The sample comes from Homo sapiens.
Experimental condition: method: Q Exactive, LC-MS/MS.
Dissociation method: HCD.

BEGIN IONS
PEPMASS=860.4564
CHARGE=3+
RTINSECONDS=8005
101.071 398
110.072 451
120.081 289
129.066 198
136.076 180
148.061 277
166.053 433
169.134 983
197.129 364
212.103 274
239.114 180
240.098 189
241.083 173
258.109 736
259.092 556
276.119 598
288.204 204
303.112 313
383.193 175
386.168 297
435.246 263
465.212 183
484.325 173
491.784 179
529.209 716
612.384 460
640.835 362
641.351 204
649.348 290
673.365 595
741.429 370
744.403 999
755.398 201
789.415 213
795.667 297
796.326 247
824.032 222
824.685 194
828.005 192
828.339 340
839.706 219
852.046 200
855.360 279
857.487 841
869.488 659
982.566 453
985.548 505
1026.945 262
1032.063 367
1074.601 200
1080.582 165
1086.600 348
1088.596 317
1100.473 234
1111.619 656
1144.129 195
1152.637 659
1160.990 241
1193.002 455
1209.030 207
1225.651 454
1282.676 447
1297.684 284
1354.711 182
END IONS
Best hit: IRTLQEQLENGPNTQLARLQQE
Certainty: 0.99
Mods: none
Precursor mass error: +0.4 ppm
Cleavages seen: 17 of 21
Stretches of unproven order: I1-L4, P12-N13
Ion assignments: 744.403 -> y6, 857.487 -> y7, 258.109 -> y2-H2O, 869.488 -> b7, 1152.637 -> b20++, 1111.619 -> b9, 276.119 -> y2, 673.365 -> y5, 259.092 -> y2-NH3, 985.548 -> y8, 612.384 -> b5, 1225.651 -> b10, 982.566 -> b8, 1282.676 -> b11, 101.071 -> immonium Q, 741.429 -> b6, 1032.063 -> b18++, 640.835 -> y11-NH3++, 1086.600 -> y9, 1088.596 -> b19++, 386.168 -> y3-H2O, 649.348 -> y11++, 1297.684 -> y11, 148.061 -> y1, 212.103 -> internal-PN, 435.246 -> b7++, 1144.129 -> b20-NH3++, 1354.711 -> y12, 491.784 -> b8++, 484.325 -> b4